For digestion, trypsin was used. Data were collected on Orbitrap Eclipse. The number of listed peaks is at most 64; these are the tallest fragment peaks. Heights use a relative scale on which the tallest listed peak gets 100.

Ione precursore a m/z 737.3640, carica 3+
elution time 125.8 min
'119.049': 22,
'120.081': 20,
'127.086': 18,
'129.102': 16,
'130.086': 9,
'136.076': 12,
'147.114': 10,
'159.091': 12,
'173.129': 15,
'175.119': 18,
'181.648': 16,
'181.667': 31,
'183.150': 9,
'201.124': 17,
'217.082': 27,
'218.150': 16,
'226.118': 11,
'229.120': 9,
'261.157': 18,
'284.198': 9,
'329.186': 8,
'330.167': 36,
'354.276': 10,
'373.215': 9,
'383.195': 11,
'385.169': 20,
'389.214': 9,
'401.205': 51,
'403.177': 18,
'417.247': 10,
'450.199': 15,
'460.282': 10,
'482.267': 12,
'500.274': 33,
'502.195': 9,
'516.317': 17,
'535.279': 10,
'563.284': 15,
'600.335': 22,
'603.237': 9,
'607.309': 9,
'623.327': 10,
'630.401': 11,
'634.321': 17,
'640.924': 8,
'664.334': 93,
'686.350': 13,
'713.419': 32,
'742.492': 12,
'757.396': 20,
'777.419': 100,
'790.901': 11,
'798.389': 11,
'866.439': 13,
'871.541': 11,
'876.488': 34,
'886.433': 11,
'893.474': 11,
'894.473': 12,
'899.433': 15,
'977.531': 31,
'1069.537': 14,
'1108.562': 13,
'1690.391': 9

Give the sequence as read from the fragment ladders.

Precursor at m/z 737.3640 and 3+, hence neutral mass 2209.070 Da.

y ions: C-terminus first, starting mass water plus a proton (19.018):
y1 147.114: +128.096 = K
y2 218.150: +71.036 = A
y4 460.282: +242.132 = a gap (could be E + L/I, or K + N, in either order)
y5 607.309: +147.027 = M(+15.99)
y6 664.334: +57.025 = G
y7 777.419: +113.085 = L/I
y8 876.488: +99.069 = V
y9 977.531: +101.043 = T
y10 1108.562: +131.031 = M
Final y -> MH+: 1101.52 = unidentified residues

The b ions, taken from the N-terminus, build up from a proton (1.007):
b2 217.082: +216.075 = a gap (could be D + T, or E + S, in either order)
b3 330.167: +113.085 = L/I
b4 401.205: +71.038 = A
b5 500.274: +99.069 = V
b6 686.350: +186.076 = W
b7 757.396: +71.046 = A
b8 886.433: +129.037 = E

Joining the ladders at b 886.433 and y 1108.562: 216.09 = a gap (could be D + T, or E + S, in either order)

Result: (216.075 Da)LAVWAE(216.09 Da)MTVLGM[+15.9949](242.132 Da)AK, incomplete where a mass is shown. L = Leu or Ile.

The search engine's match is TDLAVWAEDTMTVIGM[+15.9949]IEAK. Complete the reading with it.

216.075 Da is TD, whose residues add up to 216.075.
216.09 Da is DT, whose residues add up to 216.075.
242.132 Da is IE, whose residues add up to 242.127.
Whole peptide: calculated 2209.065 Da, measured 2209.070.

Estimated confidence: 0.99
Peak labels: 777.419 y7 | 664.334 y6 | 401.205 b4 | 330.167 b3 | 876.488 y8 | 500.274 b5 | 713.419 y7-CH4SO | 977.531 y9 | 217.082 b2 | 600.335 y6-CH4SO | 757.396 b7 | 201.124 y2-NH3 | 218.150 y2 | 129.102 y1-H2O | 1108.562 y10 | 686.350 b6 | 482.267 b5-H2O | 159.091 imm. W | 383.195 b4-H2O | 886.433 b8 | 460.282 y4 | 147.114 y1 | 607.309 y5 | 284.198 internal-LAV | 130.086 y1-NH3 | 229.120 internal-DL | 389.214 y7(2+) | 502.195 internal-WAED | 329.186 y3-H2O